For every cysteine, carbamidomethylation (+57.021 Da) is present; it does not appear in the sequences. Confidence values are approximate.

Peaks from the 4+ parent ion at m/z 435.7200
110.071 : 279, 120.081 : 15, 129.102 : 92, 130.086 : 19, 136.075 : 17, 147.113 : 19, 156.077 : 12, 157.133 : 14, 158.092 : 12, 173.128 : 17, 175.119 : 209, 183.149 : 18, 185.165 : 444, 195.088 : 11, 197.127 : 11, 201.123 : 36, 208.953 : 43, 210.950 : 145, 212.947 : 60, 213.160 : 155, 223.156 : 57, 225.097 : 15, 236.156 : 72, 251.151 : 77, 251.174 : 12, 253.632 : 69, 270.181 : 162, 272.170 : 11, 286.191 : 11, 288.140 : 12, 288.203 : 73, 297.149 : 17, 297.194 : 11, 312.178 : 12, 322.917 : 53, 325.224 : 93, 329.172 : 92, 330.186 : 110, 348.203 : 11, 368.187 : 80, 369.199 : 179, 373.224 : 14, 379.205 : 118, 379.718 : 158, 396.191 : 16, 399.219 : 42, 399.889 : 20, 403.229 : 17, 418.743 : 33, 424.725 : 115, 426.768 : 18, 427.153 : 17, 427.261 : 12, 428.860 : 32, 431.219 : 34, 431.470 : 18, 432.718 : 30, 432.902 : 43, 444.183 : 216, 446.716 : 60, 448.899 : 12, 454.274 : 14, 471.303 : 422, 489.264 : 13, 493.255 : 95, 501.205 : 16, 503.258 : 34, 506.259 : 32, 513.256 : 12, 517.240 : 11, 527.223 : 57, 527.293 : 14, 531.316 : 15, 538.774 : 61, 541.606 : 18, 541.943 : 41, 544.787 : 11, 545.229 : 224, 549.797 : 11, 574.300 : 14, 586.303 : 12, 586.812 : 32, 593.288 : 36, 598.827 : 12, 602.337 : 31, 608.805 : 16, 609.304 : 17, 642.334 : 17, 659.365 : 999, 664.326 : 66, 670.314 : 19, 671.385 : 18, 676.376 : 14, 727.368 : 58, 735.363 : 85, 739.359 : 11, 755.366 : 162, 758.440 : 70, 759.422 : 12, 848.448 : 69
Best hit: RGDDTPLHLAASHGHR (0.99)
Elemental formula: C72H114N28O23; Precursor mass error: -5.9 ppm; Share of listed intensity explained: 38%; From protein: Scaffold protein ILK (ILK, Q13418); Residues whose order the peaks leave open: R1-D4
Peaks accounted for: H immonium (110.071) | b3-H2O²⁺ (156.077) | y1-NH3 (158.092) | y1 (175.119) | y4²⁺ (253.632) | y5-H2O²⁺ (288.140) | y5²⁺ (297.149) | y2 (312.178) | y9³⁺ (329.172) | internal PLH (348.203) | y7²⁺ (368.187) | y3 (369.199) | y11³⁺ (399.219) | y8²⁺ (424.725) | b4-NH3 (427.153) | precursor-H2O⁴⁺ (431.219) | precursor-NH3⁴⁺ (431.470) | y12³⁺ (432.902) | b4 (444.183) | b8²⁺ (446.716) | y9²⁺ (493.255) | b9²⁺ (503.258) | y4 (506.259) | b5-H2O (527.223) | b10²⁺ (538.774) | b5 (545.229) | y10²⁺ (549.797) | b11²⁺ (574.300) | y5 (593.288) | b12-H2O²⁺ (608.805) | b12-NH3²⁺ (609.304) | y6 (664.326) | a7 (727.368) | y7 (735.363) | b7 (755.366) | y8 (848.448)

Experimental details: Sampled organism(s): Homo sapiens. Fragmentation by HCD.